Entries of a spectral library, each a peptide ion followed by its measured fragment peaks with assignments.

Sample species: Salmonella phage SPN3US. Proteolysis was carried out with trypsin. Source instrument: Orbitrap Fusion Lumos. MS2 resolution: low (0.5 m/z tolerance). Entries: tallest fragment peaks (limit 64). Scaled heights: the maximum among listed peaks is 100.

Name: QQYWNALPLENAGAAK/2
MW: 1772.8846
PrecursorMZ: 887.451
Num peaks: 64
129.2 34 y1-H2O
136.1 43 immonium Y
146.1 17
147.1 11
157.1 19
159.0 30 immonium W
175.1 20
186.1 11
201.1 10 y2-NH3
211.1 15
218.2 13 y2
229.1 20 a2
239.2 29 b2-H2O
240.1 29 b2-NH3
256.2 19
257.1 39 b2
286.1 12
301.2 33
340.2 20
343.1 11
346.3 19 y4
350.2 12
357.2 14
372.2 15
385.1 14
395.2 11
402.2 20 b3-H2O
403.1 23 b3-NH3
417.2 18 y5
420.2 18 b3
454.2 11
464.1 12
497.2 9
514.3 10 y6-NH3
525.2 20
531.2 24 y6
561.2 11
589.2 14 b4-NH3
594.2 35
595.2 19
660.3 15 y7
688.3 12
702.1 11
707.3 10
766.3 25
767.4 18
773.3 17 b6-H2O
774.2 37 b6-NH3
843.4 10
869.5 16
870.4 100 y9
871.4 14 y9 isotope
878.4 12 prec-H2O²⁺
895.3 24
896.3 27
943.3 10
983.5 20 y10
994.4 19
995.4 19
1054.5 12 y11
1157.4 13
1158.4 19
1168.5 14 y12
1229.4 12
How sure: 0.99

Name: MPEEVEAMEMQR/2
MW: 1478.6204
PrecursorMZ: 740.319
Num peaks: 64
102.1 5
104.2 22
136.2 22
175.2 19 y1
181.2 12
183.2 5
185.2 4
199.2 25
201.2 21 a2
211.2 5 b2-H2O
215.2 5
227.2 42
229.2 20 b2
243.2 5
244.2 5
249.2 13
259.2 10
277.3 5
286.2 6 y2-NH3
303.2 7 y2
328.2 5
340.2 10 b3-H2O
356.2 60
358.2 37 b3
417.3 4 y3-NH3
427.3 12
434.3 20 y3
455.3 21
459.2 9 a4
469.2 5 b4-H2O
487.3 28 b4
510.3 5
547.4 7
558.3 12 a5
563.3 21 y4
584.3 12
586.3 11 b5
655.3 7
665.9 10 y11-H2O²⁺
674.9 32 y11²⁺
694.3 33 y5
695.2 5 y5 isotope
703.4 10
716.3 5
731.6 5
765.4 63 y6
766.4 6 y6 isotope
876.4 9 y7-H2O
894.4 100 y7
895.4 12 y7 isotope
908.0 7
963.4 6
976.4 5 y8-NH3
993.4 63 y8
994.4 7 y8 isotope
1090.5 11
1104.4 8 y9-H2O
1122.5 50 y9
1123.5 7 y9 isotope
1203.6 6
1233.4 5
1251.5 31 y10
1252.4 5 y10 isotope
1348.5 10
How sure: 0.99

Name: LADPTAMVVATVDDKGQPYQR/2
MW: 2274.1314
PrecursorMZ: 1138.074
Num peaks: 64
120.1 17
171.0 20
175.1 56 y1
181.2 17
185.1 19 b2
199.2 18
209.1 25
252.2 35
270.0 59
274.3 20
286.1 16 y2-NH3
287.2 15
296.1 16
300.2 35 b3
302.2 22
322.2 28
341.2 15
361.2 15
367.1 33
371.2 20
373.2 39
385.2 40
393.2 20
401.2 94
424.4 15
438.1 16
472.1 26
474.3 22
476.2 23
477.3 24
478.2 18
482.3 16
498.3 21 b5
500.3 58
514.3 20
516.1 27
530.2 15
546.2 17 y4-NH3
551.3 42 b6-H2O
563.2 74 y4
569.3 60 b6
585.2 15
587.2 43
597.2 17
599.3 21
615.2 28
686.3 31
700.3 66 b7
714.2 16
748.2 48 y6
771.4 16 a8
799.3 54 b8
827.6 16
876.4 100 y7
877.5 28 y7 isotope
988.6 29 y18²⁺
991.4 66 y8
1106.4 39 y9
1107.4 19 y9 isotope
1120.4 19
1306.5 37 y11
1377.6 41 y12
1476.6 16 y13
1575.6 22
How sure: 0.99

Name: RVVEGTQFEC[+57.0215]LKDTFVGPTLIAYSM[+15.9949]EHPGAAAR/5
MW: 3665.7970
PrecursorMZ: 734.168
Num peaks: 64
110.1 15 immonium H
120.1 44 immonium F
129.2 21
136.1 73 immonium Y
155.2 17
157.1 29 y1-H2O
171.2 16
175.1 23 y1
185.1 29
199.1 22
201.1 18
228.2 16 a2 or y2-H2O
229.1 15
238.1 27 b2-H2O
256.1 33 b2
284.1 24
294.2 31
302.1 16
312.3 16
327.2 18 a3
328.2 23
355.2 32 b3
373.1 21
407.2 19
426.2 16
427.3 17 y5-H2O
452.2 15
454.2 16
484.3 19 b4
488.3 16
489.5 20
518.2 39
522.0 33 y10²⁺
542.3 100 y6
543.3 31 y6 isotope
563.6 19
571.4 21
603.4 41 y11²⁺
604.2 19
606.7 22
607.4 17
618.5 16
619.2 14
639.0 51 y12²⁺
656.3 53 b17³⁺
663.5 18
668.9 44 y19³⁺
679.3 19 y7
695.5 30 y13²⁺
716.5 25
755.3 27
770.4 24 b7
773.4 15
868.4 29
892.6 19
910.4 16
927.6 15
978.5 16
979.4 25
996.4 39
1025.4 19 y10-NH3
1046.5 15 b9
1126.5 19
1336.5 15
How sure: 0.99

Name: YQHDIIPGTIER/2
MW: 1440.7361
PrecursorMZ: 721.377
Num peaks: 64
110.1 9 immonium H
129.1 11
136.1 13
147.1 8
171.2 9
175.1 14 y1
181.2 7
183.2 14
185.3 7
201.2 7
202.1 10
211.3 7
215.2 7
216.2 7
225.2 6
241.2 8
244.2 10
253.1 11
258.2 7
271.2 6
276.3 6
299.2 8
366.2 7
384.3 6 y7-H2O²⁺
401.2 7 a3
416.2 6
429.2 8 b3
433.3 6
443.2 6
466.3 8
467.3 6
475.2 6
479.2 9
522.3 6
544.3 8 b4
547.3 6
558.3 8 y5-NH3
575.3 11 y5
576.2 19 y10²⁺
593.4 100
607.5 9
617.3 6
620.9 36
622.3 7
624.4 7
634.5 6
657.4 14 b5
663.4 18
672.4 35 y6
677.4 9
689.4 13
693.4 6
699.1 9
703.5 37
704.5 25
712.5 39 prec-H2O²⁺
729.5 6
785.5 13 y7
849.5 8 b7-H2O
898.6 12 y8
1013.6 17 y9
1029.5 10
1030.5 16
1150.6 7 y10
How sure: 0.99

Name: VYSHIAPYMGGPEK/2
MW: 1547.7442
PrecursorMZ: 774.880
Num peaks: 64
110.0 52 immonium H
129.1 21 y1-H2O
130.1 13
136.0 29 immonium Y
147.2 18
155.1 10
169.1 11
175.1 13
185.2 24
197.1 24
199.2 10
212.1 13
213.2 15
216.2 9
223.2 21
225.1 46
227.1 13
235.1 32 a2
244.2 11
251.1 15
263.2 9 b2
272.2 10
301.1 11
304.2 10
314.2 12
331.2 9
332.1 9
338.2 28
341.1 10
355.3 13
370.1 9
373.2 32 y3
388.1 19
398.2 8
400.3 14
409.2 15
416.2 12
430.2 40 y4
441.2 16
459.2 38 a4
469.2 23 b4-H2O or y5-H2O
487.2 83 y5 or b4
501.2 14
537.4 9
572.3 29 a5
600.3 44 b5
618.3 34 y6
643.5 10
660.3 10
668.9 18
671.3 16 b6
725.3 11 y13²⁺
732.3 9
757.4 14
781.3 10 y7
860.3 13 y8-H2O
878.3 91 y8
879.3 12 y8 isotope
907.4 11
949.3 100 y9
950.2 11 y9 isotope
1022.5 12
1062.4 35 y10
1235.6 10
How sure: 0.99